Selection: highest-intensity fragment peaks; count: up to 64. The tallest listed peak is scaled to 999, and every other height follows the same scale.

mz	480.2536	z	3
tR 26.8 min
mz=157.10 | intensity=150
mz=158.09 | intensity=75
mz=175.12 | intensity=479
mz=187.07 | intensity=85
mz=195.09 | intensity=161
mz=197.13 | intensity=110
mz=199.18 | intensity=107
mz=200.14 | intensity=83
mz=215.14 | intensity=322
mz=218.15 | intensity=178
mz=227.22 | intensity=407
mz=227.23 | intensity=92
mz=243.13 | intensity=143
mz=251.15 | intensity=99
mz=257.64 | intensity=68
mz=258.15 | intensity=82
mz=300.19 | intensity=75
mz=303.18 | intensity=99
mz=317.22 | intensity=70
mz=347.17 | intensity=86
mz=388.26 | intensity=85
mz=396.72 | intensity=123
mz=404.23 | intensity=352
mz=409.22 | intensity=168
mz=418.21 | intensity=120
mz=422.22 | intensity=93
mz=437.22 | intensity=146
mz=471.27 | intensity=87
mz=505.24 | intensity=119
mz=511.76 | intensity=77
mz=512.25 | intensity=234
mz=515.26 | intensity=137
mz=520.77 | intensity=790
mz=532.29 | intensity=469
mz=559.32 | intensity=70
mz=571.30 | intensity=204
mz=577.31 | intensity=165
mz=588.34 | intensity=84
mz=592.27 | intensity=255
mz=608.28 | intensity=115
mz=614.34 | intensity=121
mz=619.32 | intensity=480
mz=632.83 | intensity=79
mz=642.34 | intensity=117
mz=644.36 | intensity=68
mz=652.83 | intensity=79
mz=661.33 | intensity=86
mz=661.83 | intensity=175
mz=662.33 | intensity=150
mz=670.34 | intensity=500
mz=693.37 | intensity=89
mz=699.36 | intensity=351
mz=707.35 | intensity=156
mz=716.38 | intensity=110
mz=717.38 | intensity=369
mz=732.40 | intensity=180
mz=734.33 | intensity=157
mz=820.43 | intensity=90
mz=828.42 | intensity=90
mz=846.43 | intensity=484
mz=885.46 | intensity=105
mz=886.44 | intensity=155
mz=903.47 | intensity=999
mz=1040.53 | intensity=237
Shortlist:
  VGELHGNLSQTQR (almost certain, 99%)
Molecular formula: C59H99N21O21
Calculated monoisotopic mass: 1437.7324 Da
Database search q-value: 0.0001
Protein: RNA helicase (ddx27, Q6DRN0)
Residues: 473-485
Residues the ladder does not order: G6-N7
Matched peaks: b(2) at 157.10; y(1)-NH3 at 158.09; y(1) at 175.12; GE internal at 187.07; HG internal at 195.09; EL-CO internal at 215.14; EL internal at 243.13; LH internal at 251.15; y(4)-H2O²⁺ at 257.64; a(3) at 258.15; y(2) at 303.18; y(3) at 404.23; LHGN internal at 422.22; GELH internal at 437.22; y(9)-H2O²⁺ at 511.76; y(9)-NH3²⁺ at 512.25; y(4)-NH3 at 515.26; y(9)²⁺ at 520.77; y(4) at 532.29; y(10)²⁺ at 577.31; y(5) at 619.32; y(12)-H2O²⁺ at 661.33; y(12)-NH3²⁺ at 661.83; y(12)²⁺ at 670.34; b(7) at 707.35; y(6) at 732.40; b(8) at 820.43; y(8)-H2O at 885.46; y(8)-NH3 at 886.44; y(8) at 903.47; y(9) at 1040.53

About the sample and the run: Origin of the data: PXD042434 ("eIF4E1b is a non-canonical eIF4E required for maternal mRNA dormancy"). Species of origin: Danio rerio. The protease here was trypsin. Fragmentation = HCD.